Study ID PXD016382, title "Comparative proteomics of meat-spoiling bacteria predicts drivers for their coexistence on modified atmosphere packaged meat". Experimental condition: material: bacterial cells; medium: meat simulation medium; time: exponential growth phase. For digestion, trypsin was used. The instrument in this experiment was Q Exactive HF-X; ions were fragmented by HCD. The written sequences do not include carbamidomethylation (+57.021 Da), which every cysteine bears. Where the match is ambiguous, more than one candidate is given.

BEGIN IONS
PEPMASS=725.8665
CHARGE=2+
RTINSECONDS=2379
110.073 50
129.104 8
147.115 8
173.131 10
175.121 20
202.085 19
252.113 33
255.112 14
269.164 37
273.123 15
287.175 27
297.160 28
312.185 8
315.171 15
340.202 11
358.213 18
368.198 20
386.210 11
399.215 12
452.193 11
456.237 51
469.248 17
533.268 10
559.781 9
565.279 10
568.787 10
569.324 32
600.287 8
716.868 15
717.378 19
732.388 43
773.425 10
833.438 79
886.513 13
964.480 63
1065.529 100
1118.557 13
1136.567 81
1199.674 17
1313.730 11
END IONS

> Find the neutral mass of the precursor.
1449.718 Da; that is (m/z − 1.00728) times 2.

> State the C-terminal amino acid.
R, arginine.

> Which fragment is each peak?
175.121 → y1
312.185 → y2
399.215 → y3
456.237 → y4
569.324 → y5
732.388 → y6
833.438 → y7
964.480 → y8
1065.529 → y9
533.268 → y9 2+
1136.567 → y10
568.787 → y10 2+
202.085 → b3
315.171 → b4
386.210 → b5
1118.557 → y10-H2O
559.781 → y10-H2O 2+
297.160 → b4-H2O
368.198 → b5-H2O
469.248 → b6-H2O
600.287 → b7-H2O
287.175 → a4
358.213 → a5
716.868 → precursor-H2O 2+
110.073 → immonium H

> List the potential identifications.
GGSIATMTYIGSHR
P(correct): 99%
Probable second peptide in the scan: HNAEILAEANQLK, charge 2, m/z 725.90; its peaks: y1 147.115, b2 252.113, b4 452.193, b5 565.279, y7 773.425, y8 886.513, y11 1199.674, y12 1313.730